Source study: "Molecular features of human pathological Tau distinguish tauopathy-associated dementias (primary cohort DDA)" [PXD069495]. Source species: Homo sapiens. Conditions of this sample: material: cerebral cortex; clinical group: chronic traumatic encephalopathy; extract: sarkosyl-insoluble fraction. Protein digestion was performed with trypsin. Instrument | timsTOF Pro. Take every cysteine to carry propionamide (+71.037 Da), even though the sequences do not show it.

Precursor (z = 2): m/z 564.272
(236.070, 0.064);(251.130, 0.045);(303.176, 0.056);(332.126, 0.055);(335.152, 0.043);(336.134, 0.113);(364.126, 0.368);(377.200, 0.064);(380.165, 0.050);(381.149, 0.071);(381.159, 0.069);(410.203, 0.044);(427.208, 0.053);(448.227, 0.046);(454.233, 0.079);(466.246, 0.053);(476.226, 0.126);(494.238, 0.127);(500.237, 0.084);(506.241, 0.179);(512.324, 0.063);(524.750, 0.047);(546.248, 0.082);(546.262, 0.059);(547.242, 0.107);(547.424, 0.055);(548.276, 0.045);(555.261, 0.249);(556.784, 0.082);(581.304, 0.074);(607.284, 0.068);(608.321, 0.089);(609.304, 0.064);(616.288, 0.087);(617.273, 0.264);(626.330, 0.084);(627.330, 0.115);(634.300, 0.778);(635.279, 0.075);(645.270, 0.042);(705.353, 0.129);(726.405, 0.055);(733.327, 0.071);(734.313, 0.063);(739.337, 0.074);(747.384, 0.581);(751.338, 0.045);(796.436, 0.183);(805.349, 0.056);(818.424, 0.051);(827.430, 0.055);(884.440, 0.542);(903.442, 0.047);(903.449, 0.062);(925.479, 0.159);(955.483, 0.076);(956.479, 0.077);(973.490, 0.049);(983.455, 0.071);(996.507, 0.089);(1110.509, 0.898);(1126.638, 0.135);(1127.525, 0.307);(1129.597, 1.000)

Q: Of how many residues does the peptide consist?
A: The peptide is 9 residues long.

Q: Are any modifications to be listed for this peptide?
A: No reportable modification.

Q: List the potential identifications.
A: QDHIQEAMR, probability 99%

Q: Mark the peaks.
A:
332.126 int(EAM)
364.126 b_3-NH3
377.200 y_3
381.149 b_3
466.246 a_4
476.226 b_4-H2O
494.238 b_4
500.237 y_8++
506.241 y_4
555.261 prec-H2O++
616.288 y_5-H2O
617.273 y_5-NH3
634.300 y_5
733.327 b_6-H2O
734.313 b_6-NH3
747.384 y_6
751.338 b_6
805.349 b_7-NH3
884.440 y_7
1127.525 prec

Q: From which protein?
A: Dedicator of cytokinesis protein 3 (DOCK3, Q8IZD9), residues 720 to 728.

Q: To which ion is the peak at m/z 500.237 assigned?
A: m/z 500.237, ion y_8++, the last 8 residues (DHIQEAMR), charge 2+.

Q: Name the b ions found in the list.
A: b3, b4 and b6.

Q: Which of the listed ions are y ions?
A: y3, y4, y5, y6, y7 and y8.